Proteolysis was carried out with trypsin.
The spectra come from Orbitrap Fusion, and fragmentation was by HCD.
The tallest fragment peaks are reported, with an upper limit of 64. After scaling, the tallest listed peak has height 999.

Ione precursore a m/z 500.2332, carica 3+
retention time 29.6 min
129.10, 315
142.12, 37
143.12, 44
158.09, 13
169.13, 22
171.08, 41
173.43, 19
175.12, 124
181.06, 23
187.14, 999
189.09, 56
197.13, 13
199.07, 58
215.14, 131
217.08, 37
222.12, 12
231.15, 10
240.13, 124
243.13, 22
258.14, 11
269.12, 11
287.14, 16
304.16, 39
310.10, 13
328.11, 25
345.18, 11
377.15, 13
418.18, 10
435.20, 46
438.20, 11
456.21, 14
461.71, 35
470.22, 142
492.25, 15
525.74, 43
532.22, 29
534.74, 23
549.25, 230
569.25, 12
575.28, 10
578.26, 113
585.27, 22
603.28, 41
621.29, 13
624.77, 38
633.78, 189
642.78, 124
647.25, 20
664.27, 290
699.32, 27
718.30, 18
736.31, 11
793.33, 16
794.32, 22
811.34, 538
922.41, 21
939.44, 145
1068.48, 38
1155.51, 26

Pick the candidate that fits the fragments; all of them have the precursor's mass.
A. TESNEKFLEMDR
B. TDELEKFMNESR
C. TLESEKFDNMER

C, i.e. TLESEKFDNMER. Matches among the b and y ions: 2 for A, 3 for B and 15 for C.

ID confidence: almost certain, 99%
Peak identities: y1-NH3 158.09; y1 175.12; a2 187.14; int(ES-CO) 189.09; b2-H2O 197.13; int(ES-H2O) 199.07; b2 215.14; int(ES) 217.08; int(EK-H2O) 240.13; int(LE) 243.13; int(EK) 258.14; y2-NH3 287.14; y2 304.16; int(SEK) 345.18; int(FDN) 377.15; y3-NH3 418.18; y3 435.20; y7-NH3++ 461.71; y7++ 470.22; int(SEKF) 492.25; y8-H2O++ 525.74; y4-NH3 532.22; y8++ 534.74; y4 549.25; y9-H2O++ 569.25; y9++ 578.26; y10-H2O++ 633.78; y10++ 642.78; y5-NH3 647.25; y5 664.27; y11++ 699.32; y6-H2O 793.33; y6-NH3 794.32; y6 811.34; y7-NH3 922.41; y7 939.44; y8 1068.48; y9 1155.51